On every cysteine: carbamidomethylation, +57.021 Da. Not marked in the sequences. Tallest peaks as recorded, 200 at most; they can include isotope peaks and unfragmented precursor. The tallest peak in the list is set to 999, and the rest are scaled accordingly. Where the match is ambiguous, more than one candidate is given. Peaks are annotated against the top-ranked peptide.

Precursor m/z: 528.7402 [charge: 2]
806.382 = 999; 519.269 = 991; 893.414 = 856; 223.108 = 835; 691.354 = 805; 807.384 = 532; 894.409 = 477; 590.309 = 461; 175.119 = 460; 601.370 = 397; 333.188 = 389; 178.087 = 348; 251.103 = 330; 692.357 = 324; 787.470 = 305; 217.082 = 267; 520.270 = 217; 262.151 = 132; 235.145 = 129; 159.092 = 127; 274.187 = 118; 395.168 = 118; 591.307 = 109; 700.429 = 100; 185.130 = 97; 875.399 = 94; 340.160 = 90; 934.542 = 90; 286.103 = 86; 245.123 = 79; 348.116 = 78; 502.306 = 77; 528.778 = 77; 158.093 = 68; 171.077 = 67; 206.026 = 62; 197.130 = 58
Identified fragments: 175.12 y1+ +R, 262.15 y2+ +S, 333.19 y3+ +A, 519.27 y4+ +W, 590.31 y5+ +A, 691.35 y6+ +T, 806.38 y7+ +D, 893.41 y8+ +S, 251.10 b2+ +YS, 158.09 y1-NH3+, 245.12 y2-NH3+, 875.40 y8-H2O+, 348.12 b3-H2O+, 223.11 a2+, 217.08 DT internal, 159.09 imm(W), 520.27 y4+ isotope, 591.31 y5+ isotope, 692.36 y6+ isotope, 807.38 y7+ isotope
Ranked matches:
* YSDTAWASR [99%]
Modified residues: none
Elemental formula: C46H65N13O16
Calculated monoisotopic mass: 1055.4672 Da
Mass error: -1.3 ppm
Backbone bonds with an ion: 8 of 8
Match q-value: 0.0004

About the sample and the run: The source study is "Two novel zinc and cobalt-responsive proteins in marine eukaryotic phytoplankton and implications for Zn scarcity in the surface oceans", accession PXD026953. Experimental condition: organism: Thalassiosira pseudonana; strain: CCMP1335; material: whole cells; treatment: cobalt added (no zinc); time: log phase; medium: EDTA-buffered trace metal seawater medium. Cleavage enzyme: trypsin. Mass spectrometer used: Q Exactive.